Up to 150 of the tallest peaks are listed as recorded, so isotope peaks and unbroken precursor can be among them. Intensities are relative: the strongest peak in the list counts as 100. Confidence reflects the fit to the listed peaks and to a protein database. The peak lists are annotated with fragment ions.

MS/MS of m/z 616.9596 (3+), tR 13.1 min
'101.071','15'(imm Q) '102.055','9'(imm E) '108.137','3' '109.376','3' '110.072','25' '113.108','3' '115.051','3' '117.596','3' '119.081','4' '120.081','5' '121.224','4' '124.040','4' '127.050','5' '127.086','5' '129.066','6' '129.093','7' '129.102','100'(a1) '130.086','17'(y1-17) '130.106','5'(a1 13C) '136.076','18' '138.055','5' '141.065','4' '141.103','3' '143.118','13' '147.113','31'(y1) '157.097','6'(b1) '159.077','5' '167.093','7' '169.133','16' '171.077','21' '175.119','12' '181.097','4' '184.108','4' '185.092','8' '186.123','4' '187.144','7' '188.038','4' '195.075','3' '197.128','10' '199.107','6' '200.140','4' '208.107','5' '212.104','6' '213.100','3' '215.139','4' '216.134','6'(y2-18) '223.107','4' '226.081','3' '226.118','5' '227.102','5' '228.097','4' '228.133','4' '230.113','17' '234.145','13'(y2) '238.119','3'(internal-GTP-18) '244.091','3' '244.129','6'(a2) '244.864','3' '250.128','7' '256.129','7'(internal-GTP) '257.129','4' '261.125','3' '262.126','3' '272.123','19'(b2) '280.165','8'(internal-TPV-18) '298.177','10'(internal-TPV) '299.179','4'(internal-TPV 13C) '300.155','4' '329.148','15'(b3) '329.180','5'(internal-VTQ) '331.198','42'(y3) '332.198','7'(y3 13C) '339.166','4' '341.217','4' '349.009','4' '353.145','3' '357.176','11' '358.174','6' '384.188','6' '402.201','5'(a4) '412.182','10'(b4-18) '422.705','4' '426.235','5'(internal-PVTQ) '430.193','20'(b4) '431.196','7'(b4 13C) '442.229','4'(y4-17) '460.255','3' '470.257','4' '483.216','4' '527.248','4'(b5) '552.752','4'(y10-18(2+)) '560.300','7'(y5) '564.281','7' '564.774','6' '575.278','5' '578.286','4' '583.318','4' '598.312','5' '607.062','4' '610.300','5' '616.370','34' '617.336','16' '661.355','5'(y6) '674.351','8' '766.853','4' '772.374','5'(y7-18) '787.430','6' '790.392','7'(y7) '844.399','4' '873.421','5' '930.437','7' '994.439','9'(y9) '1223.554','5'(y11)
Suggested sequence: [Carbamidomethyl]-VDGTPVTQGM[Oxidation]ETTQPSK
How sure: moderate
Not ruled out: n/a
Observed mass: 1847.857 Da

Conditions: The protease here was trypsin. MS instrument: Q Exactive HF | fragmentation: HCD.